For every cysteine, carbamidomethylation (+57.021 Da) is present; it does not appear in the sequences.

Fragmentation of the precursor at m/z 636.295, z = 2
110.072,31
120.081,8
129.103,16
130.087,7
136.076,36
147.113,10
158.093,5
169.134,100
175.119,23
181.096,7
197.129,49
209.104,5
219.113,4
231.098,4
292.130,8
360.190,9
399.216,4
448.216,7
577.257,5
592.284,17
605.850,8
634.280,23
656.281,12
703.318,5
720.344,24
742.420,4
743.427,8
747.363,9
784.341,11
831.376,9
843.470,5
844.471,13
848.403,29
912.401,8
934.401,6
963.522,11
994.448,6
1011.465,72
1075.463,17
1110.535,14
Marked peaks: 175.119 -> y1 +R, 656.281 -> y5, 784.341 -> y6 +Q, 912.401 -> y7 +Q, 1075.463 -> y8 +Y, 197.129 -> b2 +PV, 360.190 -> b3 +Y, 934.401 -> b8, 158.093 -> y1-NH3, 592.284 -> y5-CH4SO, 720.344 -> y6-CH4SO, 848.403 -> y7-CH4SO, 1011.465 -> y8-CH4SO, 1110.535 -> y9-CH4SO, 169.134 -> a2, 292.130 -> internal-YQ, 136.076 -> imm(Y)
Suggested sequence: PVYQQGM[Oxidation]NYR (almost certain, 99%)
PTMs: oxidation on M7 | Theoretical neutral mass: 1270.5765 Da | Share of listed intensity explained: 68% | Cleavages seen: 6 of 9 | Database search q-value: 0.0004 | Measured neutral mass: 1270.575 Da | Residues the ladder does not order: P1-V2, G6-N8

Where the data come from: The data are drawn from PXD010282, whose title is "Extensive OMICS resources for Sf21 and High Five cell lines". The study covers Spodoptera frugiperda and Trichoplusia ni. The sample: strain: Sf21; material: cells; extract: tryptic peptides, high pH reversed-phase prefractionated; method: MaxQuant Andromeda peak list, HCD FTMS. The proteins had been digested by trypsin. Where isotope peaks gave a fragment's charge, it was converted to its singly charged m/z.